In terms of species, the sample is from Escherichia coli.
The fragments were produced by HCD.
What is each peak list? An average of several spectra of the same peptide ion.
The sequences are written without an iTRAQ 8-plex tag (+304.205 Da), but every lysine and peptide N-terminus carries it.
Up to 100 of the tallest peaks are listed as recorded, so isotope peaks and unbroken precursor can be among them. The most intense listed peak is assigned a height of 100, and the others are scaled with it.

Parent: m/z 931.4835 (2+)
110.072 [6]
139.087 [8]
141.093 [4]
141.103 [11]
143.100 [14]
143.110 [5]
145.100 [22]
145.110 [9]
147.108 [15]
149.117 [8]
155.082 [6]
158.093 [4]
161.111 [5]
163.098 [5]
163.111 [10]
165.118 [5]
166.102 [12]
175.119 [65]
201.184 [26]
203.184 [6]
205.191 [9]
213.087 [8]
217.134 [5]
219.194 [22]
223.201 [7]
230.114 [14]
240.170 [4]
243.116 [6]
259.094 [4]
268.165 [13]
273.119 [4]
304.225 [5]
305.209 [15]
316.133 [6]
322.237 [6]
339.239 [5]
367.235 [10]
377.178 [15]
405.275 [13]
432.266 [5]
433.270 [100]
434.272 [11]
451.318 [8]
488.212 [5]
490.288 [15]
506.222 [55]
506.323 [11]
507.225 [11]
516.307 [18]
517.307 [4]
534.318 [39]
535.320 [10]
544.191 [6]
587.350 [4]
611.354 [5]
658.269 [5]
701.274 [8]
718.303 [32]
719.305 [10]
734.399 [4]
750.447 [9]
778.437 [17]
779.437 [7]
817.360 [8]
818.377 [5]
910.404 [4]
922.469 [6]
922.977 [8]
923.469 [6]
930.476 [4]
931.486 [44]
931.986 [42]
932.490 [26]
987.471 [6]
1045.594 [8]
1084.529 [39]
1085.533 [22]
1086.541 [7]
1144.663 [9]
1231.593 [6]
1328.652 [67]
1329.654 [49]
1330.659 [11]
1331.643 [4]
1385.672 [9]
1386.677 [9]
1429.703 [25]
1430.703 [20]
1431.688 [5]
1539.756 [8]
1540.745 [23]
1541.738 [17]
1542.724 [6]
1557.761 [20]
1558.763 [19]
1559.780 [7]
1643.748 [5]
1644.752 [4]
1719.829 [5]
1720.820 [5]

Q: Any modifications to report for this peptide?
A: No reportable modification.

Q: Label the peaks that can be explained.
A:
y1	175.119
y3	377.178
y4	506.222
y6	718.303
y7	817.360
y9	987.471
y10	1084.529
y11	1231.593
y12	1328.652
y13	1429.703
b1	433.270
b2	534.318
b4	778.437
b7	1045.594
b8	1144.663
y1-NH3	158.093
y2-NH3	273.119
y4-H2O	488.212
y6-NH3	701.274
b2-H2O	516.307
a1	405.275
a2	506.323
a4	750.447
precursor-H2O^2	922.469
precursor-NH3^2	922.977
precursor^2	931.486
internal PG	155.082
internal PD	213.087
internal PGI	268.165
internal PGIV	367.235
internal PDESD	544.191
internal PFPGIV	611.354
tag ion	305.209
b1 13C	434.272
y4 13C	507.225
b2-H2O 13C	517.307
b2 13C	535.320
y6 13C	719.305
b4 13C	779.437
y7 13C	818.377
precursor-NH3^2 13C	923.469
precursor^2 13C	931.986
precursor^2 13C2	932.490
y10 13C	1085.533
y10 13C2	1086.541
y12 13C	1329.654
y12 13C2	1330.659
y12 13C3	1331.643
y13 13C	1430.703
y13 13C2	1431.688

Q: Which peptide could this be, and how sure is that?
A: QTPFPGIVPDESDR
Probability: 0.99